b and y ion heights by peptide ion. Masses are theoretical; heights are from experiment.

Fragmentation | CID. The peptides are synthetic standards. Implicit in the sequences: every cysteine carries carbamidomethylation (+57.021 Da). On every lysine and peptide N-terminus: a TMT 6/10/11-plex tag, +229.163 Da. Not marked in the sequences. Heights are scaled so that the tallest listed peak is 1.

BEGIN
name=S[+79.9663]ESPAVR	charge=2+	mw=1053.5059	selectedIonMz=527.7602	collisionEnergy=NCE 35
Product m/z & I & annotation \\
175.119 & 0.370 & y1 \\
265.158 & 0.010 & y5^2+ \\
274.187 & 0.080 & y2 \\
329.680 & 0.020 & y6^2+ \\
345.224 & 0.080 & y3 \\
397.169 & 0.250 & b1 \\
442.277 & 1.000 & y4 \\
613.243 & 0.190 & b3 \\
658.352 & 0.330 & y6 \\
710.296 & 0.050 & b4 \\
781.333 & 0.260 & b5 \\
880.401 & 0.380 & b6 \\
END

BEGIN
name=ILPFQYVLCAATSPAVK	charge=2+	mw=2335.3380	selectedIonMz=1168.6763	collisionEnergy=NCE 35
Product m/z & I & annotation \\
343.254 & 0.200 & b1 \\
376.276 & 0.420 & y1 \\
456.338 & 0.600 & b2 \\
475.344 & 0.210 & y2 \\
546.381 & 0.120 & y3 \\
553.391 & 0.030 & b3 \\
643.434 & 1.000 & y4 \\
700.460 & 0.100 & b4 \\
730.466 & 0.530 & y5 \\
828.518 & 0.330 & b5 \\
831.514 & 0.520 & y6 \\
892.484 & 0.020 & y14^2+ \\
902.551 & 0.390 & y7 \\
941.011 & 0.060 & y15^2+ \\
973.588 & 0.330 & y8 \\
991.581 & 0.460 & b6 \\
997.553 & 0.150 & y16^2+ \\
1090.650 & 0.590 & b7 \\
1133.619 & 0.520 & y9 \\
1203.734 & 0.420 & b8 \\
1246.703 & 0.580 & y10 \\
1345.771 & 0.340 & y11 \\
1363.765 & 0.220 & b9 \\
1434.802 & 0.330 & b10 \\
1505.839 & 0.470 & b11 \\
1508.834 & 0.240 & y12 \\
1606.886 & 0.300 & b12 \\
1636.893 & 0.160 & y13 \\
1693.918 & 0.250 & b13 \\
1783.961 & 0.060 & y14 \\
1862.008 & 0.080 & b15 \\
1881.014 & 0.950 & y15 \\
1961.077 & 0.240 & b16 \\
1994.098 & 0.130 & y16 \\
END

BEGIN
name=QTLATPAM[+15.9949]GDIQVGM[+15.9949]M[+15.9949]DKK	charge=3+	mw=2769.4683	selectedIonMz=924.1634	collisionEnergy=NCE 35
Product m/z & I & annotation \\
367.270 & 1.000 & y2^2+ \\
572.361 & 0.500 & b3 \\
643.398 & 0.500 & b4 \\
744.445 & 1.000 & b5 \\
770.436 & 0.500 & y9^2+ \\
1014.022 & 0.250 & y14^2+ \\
1231.619 & 0.250 & b10 \\
END

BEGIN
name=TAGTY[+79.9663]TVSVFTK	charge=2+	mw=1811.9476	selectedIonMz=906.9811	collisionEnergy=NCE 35
Product m/z & I & annotation \\
331.218 & 0.260 & b1 \\
376.276 & 0.320 & y1 \\
402.255 & 0.490 & b2 \\
459.276 & 0.200 & b3 \\
477.323 & 0.410 & y2 \\
560.324 & 0.110 & b4 \\
624.392 & 1.000 & y3 \\
706.357 & 0.020 & y10^2+ \\
723.460 & 0.350 & y4 \\
741.876 & 0.020 & y11^2+ \\
803.354 & 0.080 & b5 \\
810.492 & 0.740 & y5 \\
909.561 & 0.040 & y6 \\
1003.470 & 0.310 & b7 \\
1010.608 & 0.260 & y7 \\
1090.502 & 0.050 & b8 \\
1189.570 & 0.120 & b9 \\
1253.638 & 0.120 & y8 \\
1336.639 & 0.260 & b10 \\
1354.686 & 0.170 & y9 \\
1411.707 & 0.540 & y10 \\
1437.686 & 0.030 & b11 \\
1482.744 & 0.280 & y11 \\
END

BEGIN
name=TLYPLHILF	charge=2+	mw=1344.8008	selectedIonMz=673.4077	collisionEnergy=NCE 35
Product m/z & I & annotation \\
444.302 & 0.010 & b2 \\
477.784 & 0.910 & b6^2+ \\
529.313 & 0.030 & y4 \\
534.326 & 1.000 & b7^2+ \\
590.868 & 0.580 & b8^2+ \\
607.365 & 0.090 & b3 \\
642.397 & 0.010 & y5 \\
739.450 & 0.040 & y6 \\
817.502 & 0.280 & b5 \\
954.561 & 0.070 & b6 \\
END